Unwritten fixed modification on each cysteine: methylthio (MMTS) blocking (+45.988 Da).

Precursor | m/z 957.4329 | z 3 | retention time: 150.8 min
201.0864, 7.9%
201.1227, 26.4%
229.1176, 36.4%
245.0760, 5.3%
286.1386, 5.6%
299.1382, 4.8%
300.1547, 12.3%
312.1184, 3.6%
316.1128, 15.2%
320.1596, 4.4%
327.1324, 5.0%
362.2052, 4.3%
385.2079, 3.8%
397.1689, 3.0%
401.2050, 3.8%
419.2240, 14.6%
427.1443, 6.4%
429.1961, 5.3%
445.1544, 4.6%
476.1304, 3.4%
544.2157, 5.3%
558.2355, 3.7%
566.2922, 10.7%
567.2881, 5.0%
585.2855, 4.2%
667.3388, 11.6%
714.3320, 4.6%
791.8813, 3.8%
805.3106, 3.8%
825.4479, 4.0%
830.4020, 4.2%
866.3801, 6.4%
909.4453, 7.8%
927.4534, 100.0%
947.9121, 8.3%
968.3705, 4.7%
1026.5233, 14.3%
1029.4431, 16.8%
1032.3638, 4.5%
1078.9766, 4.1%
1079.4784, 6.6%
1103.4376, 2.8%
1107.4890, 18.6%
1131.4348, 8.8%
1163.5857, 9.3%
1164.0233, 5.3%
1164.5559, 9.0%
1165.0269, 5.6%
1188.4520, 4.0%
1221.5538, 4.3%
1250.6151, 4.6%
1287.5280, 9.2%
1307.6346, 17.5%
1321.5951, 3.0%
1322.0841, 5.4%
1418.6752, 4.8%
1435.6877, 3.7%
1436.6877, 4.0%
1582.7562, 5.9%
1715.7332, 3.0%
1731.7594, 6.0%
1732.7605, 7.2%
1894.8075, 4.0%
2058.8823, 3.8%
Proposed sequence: VEAEDVGVYYCAN(deam)LQELPYTFGGGTK (0.65) / VEAEDVGVYYCANLQ(deam)ELPYTFGGGTK (0.20)
Annotated peaks (best match): {"201.0864": "int(EA)", "201.1227": "a2", "229.1176": "b2", "245.0760": "int(ED)", "299.1382": "int(YY-CO)", "300.1547": "b3", "316.1128": "int(AED)", "320.1596": "int(GVY)", "327.1324": "int(YY)", "362.2052": "y4", "401.2050": "a4", "419.2240": "y5", "429.1961": "b4", "445.1544": "int(EAED)", "476.1304": "int(YYC)", "566.2922": "y6", "667.3388": "y7", "830.4020": "y8", "909.4453": "y9-H2O", "927.4534": "y9", "1107.4890": "b10-H2O", "1221.5538": "y22++", "1321.5951": "y24++"}

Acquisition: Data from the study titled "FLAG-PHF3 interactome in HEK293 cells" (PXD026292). Source organism: Homo sapiens. Recorded for this sample: strain: HEK293T; material: cells (anti-FLAG immunoprecipitate); treatment: empty vector control; time: 48 h after transfection; extract: glycine eluate, trypsin digest. Enzyme used for proteolysis: trypsin. Which instrument and fragmentation? Q Exactive and HCD.